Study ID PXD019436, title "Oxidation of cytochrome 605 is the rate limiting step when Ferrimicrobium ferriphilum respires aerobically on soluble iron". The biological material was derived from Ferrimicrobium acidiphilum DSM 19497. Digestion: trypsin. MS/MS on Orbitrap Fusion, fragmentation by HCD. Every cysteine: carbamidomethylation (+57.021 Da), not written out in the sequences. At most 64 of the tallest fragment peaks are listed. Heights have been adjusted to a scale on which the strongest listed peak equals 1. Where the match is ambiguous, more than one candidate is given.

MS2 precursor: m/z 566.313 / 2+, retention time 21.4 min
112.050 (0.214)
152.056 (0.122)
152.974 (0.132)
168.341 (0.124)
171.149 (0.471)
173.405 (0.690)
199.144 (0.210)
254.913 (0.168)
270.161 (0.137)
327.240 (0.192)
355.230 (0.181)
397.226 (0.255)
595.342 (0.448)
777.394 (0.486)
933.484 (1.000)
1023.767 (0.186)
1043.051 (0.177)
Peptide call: VVGVVQGQMSK
Certainty: 60%
Also possible: none found
Fragment assignments: {"y7": 777.394, "y9": 933.484, "b2": 199.144, "b4": 355.230, "a2": 171.149, "a4": 327.240}